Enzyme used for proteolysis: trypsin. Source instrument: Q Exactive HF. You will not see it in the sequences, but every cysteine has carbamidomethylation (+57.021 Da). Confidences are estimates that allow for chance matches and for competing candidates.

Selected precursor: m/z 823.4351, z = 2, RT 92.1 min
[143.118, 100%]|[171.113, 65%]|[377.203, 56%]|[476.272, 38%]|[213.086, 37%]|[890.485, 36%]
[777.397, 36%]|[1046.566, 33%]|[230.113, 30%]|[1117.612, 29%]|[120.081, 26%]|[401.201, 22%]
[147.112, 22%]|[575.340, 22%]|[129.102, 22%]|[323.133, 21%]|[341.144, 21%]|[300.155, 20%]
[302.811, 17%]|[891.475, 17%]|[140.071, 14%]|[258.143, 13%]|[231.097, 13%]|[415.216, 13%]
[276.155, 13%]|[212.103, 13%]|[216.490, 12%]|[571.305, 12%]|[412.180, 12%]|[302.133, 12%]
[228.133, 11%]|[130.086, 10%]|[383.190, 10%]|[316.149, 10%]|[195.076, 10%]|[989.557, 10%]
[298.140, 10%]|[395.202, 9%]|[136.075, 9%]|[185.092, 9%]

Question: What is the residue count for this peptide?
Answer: The peptide is 16 residues long.

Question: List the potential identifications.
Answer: GLETQAGVISDVVTEK [99%]

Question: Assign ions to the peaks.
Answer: 129.102 (y1-H2O); 130.086 (y1-NH3); 143.118 (a2); 147.112 (y1); 171.113 (b2); 212.103 (int. TQ-H2O); 213.086 (int. ET-H2O); 228.133 (int. AGV); 230.113 (int. TQ); 231.097 (int. ET); 258.143 (y2-H2O); 276.155 (y2); 298.140 (int. ISD-H2O); 300.155 (b3); 302.133 (int. SDV); 316.149 (int. ISD); 377.203 (y3); 383.190 (b4-H2O); 401.201 (b4); 415.216 (int. VISD); 476.272 (y4); 575.340 (y5); 777.397 (y7); 890.485 (y8); 989.557 (y9); 1046.566 (y10); 1117.612 (y11)

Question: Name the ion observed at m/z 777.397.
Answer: Peak at m/z 777.397, assigned y7: the last 7 residues (SDVVTEK), charge 1+.

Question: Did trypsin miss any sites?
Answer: Count: 0.

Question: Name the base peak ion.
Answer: m/z 143.118, ion a2, the first 2 residues (GL), charge 1+, minus CO.

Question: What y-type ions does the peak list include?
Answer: y1, y2, y3, y4, y5, y7, y8, y9, y10 and y11.